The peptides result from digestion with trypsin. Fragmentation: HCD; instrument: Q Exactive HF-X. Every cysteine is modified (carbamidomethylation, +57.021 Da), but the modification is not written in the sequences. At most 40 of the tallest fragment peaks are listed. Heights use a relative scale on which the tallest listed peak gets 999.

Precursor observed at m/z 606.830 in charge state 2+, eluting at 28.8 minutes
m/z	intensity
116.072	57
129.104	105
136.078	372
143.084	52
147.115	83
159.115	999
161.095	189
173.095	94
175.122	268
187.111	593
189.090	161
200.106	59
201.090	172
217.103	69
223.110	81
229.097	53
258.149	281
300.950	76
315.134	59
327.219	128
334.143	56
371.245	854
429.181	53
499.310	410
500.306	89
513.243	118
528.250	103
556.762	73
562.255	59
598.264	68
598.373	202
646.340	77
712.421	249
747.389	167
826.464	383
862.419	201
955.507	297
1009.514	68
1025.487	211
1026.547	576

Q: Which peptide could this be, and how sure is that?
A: SVAENNVQPVR
Conf.: almost certain
Other possibilities: none close

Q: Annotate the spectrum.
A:
159.115	a2
173.095	internal-AE-CO
175.122	y1
187.111	b2
201.090	internal-AE
229.097	internal-NN
258.149	b3
315.134	internal-AEN
371.245	y3
429.181	internal-AENN
499.310	y4
598.373	y5
712.421	y6
826.464	y7
955.507	y8
1009.514	y9-NH3
1026.547	y9
Likely interfering peptide: TSYDTFSHQK (2+, m/z 607.29): y1 147.115, b2 189.090, y5 646.340, y6 747.389, y7 862.419, y8 1025.487